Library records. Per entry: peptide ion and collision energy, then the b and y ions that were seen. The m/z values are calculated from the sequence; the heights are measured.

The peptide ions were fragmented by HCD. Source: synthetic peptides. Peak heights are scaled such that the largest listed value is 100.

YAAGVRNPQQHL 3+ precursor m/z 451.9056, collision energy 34
132.102 [15] = y1;
235.108 [52] = b2;
269.161 [100] = y2;
306.145 [2] = b3;
311.669 [4] = y5²⁺;
397.219 [7] = y3;
446.741 [4] = y7²⁺;
479.249 [2] = b9²⁺;
496.275 [6] = y8²⁺;
524.786 [19] = y9²⁺;
525.278 [13] = y4;
543.278 [3] = b10²⁺;
560.305 [57] = y10²⁺;
595.823 [42] = y11²⁺;
618.336 [22] = b6;
622.331 [11] = y5;
732.379 [2] = b7;
736.374 [5] = y6;
892.475 [4] = y7;
1048.565 [2] = y9

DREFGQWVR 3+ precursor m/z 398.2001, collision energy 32
175.119 [69] = y1;
201.093 [2] = b3²⁺;
230.637 [1] = y3²⁺;
272.135 [24] = b2;
274.187 [53] = y2;
303.138 [4] = b5²⁺;
323.177 [4] = y5²⁺;
401.178 [64] = b3;
460.267 [100] = y3;
539.283 [1] = y8²⁺;
548.246 [24] = b4;
588.325 [9] = y4;
605.268 [39] = b5;
645.347 [7] = y5;
733.326 [16] = b6

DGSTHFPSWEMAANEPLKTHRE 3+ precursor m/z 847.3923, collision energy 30
148.060 [5] = y1;
304.162 [9] = y2;
335.685 [4] = y5²⁺;
440.754 [29] = y7²⁺;
441.220 [8] = y3;
498.194 [39] = b5;
508.217 [3] = b9²⁺;
542.268 [32] = y4;
562.296 [7] = y9²⁺;
572.738 [19] = b10²⁺;
597.815 [7] = y10²⁺;
633.333 [6] = y11²⁺;
638.259 [8] = b11²⁺;
645.263 [51] = b6;
670.363 [15] = y5;
673.777 [9] = b12²⁺;
698.854 [8] = y12²⁺;
763.375 [4] = y13²⁺;
783.447 [8] = y6;
829.348 [11] = b8;
830.838 [6] = b15²⁺;
856.415 [8] = y14²⁺;
880.500 [74] = y7;
899.931 [6] = y15²⁺;
948.457 [100] = y16²⁺;
1009.543 [12] = y8;
1015.427 [8] = b9;
1021.991 [27] = y17²⁺;
1090.521 [5] = y18²⁺;
1123.585 [17] = y9;
1144.469 [20] = b10;
1194.623 [12] = y10;
1265.660 [12] = y11;
1275.510 [3] = b11;
1346.547 [3] = b12;
1396.700 [3] = y12

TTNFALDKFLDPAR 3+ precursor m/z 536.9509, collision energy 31
172.108 [2] = y3²⁺;
203.103 [18] = b2;
246.156 [1] = y2;
317.146 [4] = b3;
343.209 [100] = y3;
359.698 [1] = y6²⁺;
423.745 [7] = y7²⁺;
446.232 [2] = b8²⁺;
458.236 [19] = y4;
464.214 [2] = b4;
481.259 [6] = y8²⁺;
535.251 [1] = b5;
537.801 [12] = y9²⁺;
571.320 [21] = y5;
573.319 [24] = y10²⁺;
576.308 [1] = b10²⁺;
646.854 [19] = y11²⁺;
648.335 [1] = b6;
703.875 [34] = y12²⁺;
718.388 [29] = y6;
754.399 [10] = y13²⁺;
763.362 [1] = b7;
846.483 [10] = y7;
891.457 [1] = b8;
961.510 [15] = y8;
1038.526 [2] = b9;
1074.594 [8] = y9;
1145.631 [6] = y10

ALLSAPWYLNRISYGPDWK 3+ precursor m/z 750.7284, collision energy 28
147.113 [6] = y1;
185.128 [34] = b2;
298.213 [11] = b3;
333.192 [27] = y2;
385.245 [6] = b4;
456.282 [8] = b5;
545.272 [2] = y4;
602.293 [6] = y5;
756.386 [8] = y12²⁺;
849.425 [7] = y13²⁺;
852.389 [2] = y7;
897.952 [100] = y14²⁺;
933.470 [27] = y15²⁺;
976.986 [65] = y16²⁺;
1033.528 [52] = y17²⁺

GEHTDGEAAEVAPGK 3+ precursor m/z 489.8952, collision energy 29
147.113 [9] = y1;
187.071 [3] = b2;
204.134 [10] = y2;
236.150 [1] = y5²⁺;
301.187 [100] = y3;
324.130 [5] = b3;
336.190 [3] = y7²⁺;
363.638 [4] = b7²⁺;
372.224 [39] = y4;
399.157 [9] = b8²⁺;
425.178 [6] = b4;
434.675 [3] = b9²⁺;
471.293 [31] = y5;
499.197 [2] = b10²⁺;
540.205 [11] = b5;
597.226 [9] = b6;
600.335 [36] = y6;
671.372 [17] = y7;
726.269 [40] = b7;
742.409 [4] = y8;
797.306 [43] = b8;
868.343 [15] = b9;
997.386 [15] = b10